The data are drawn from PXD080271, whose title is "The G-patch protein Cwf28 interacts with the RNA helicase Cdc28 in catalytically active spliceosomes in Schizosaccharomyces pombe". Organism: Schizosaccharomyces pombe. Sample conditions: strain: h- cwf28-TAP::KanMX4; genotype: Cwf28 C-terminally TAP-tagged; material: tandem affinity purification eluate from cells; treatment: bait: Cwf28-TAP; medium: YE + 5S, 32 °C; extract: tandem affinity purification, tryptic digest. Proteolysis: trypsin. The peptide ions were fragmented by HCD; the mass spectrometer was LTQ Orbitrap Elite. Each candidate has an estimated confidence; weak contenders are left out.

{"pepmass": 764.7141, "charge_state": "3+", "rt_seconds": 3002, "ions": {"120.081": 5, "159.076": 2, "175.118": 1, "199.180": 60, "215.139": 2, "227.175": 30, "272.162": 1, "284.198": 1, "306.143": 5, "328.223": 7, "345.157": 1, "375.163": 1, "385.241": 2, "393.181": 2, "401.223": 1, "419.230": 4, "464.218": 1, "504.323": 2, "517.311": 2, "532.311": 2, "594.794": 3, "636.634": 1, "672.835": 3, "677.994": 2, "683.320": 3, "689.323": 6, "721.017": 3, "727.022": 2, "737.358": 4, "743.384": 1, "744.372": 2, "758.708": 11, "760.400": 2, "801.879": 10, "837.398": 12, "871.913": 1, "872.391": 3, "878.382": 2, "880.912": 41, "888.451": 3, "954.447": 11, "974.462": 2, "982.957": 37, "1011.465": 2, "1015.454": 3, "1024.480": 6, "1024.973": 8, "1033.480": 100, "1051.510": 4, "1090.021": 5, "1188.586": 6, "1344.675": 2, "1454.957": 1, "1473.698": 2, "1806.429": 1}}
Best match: LITGFSAEEGVHYQNETIQR, probability 99%
Chemical formula: C100H154N28O34
Precursor mass error: +1.0 ppm
Intensity explained: 93%
Bond coverage: 15 of 19
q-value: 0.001
Precursor neutral mass: 2291.120 Da
Cleavage: one end was not made by the enzyme
Peak assignments:
  120.081 F immonium
  159.076 int(TG)
  175.118 y1+
  199.180 a2+
  215.139 int(IT)
  227.175 b2+
  272.162 int(ITG)
  306.143 int(TGF)
  328.223 b3+
  385.241 b4+
  419.230 int(ITGF)
  517.311 y4+
  532.311 b5+
  594.794 y9++
  672.835 y11++
  689.323 y18+++
  727.022 y19+++
  737.358 y12++
  758.708 precursor-H2O+++
  760.400 y6+
  801.879 y13++
  837.398 y14++
  871.913 y15-H2O++
  872.391 y15-NH3++
  880.912 y15++
  888.451 y7+
  954.447 y16++
  982.957 y17++
  1024.480 y18-H2O++
  1024.973 y18-NH3++
  1033.480 y18++
  1051.510 y8+
  1090.021 y19++
  1188.586 y9+
  1344.675 y11+
  1473.698 y12+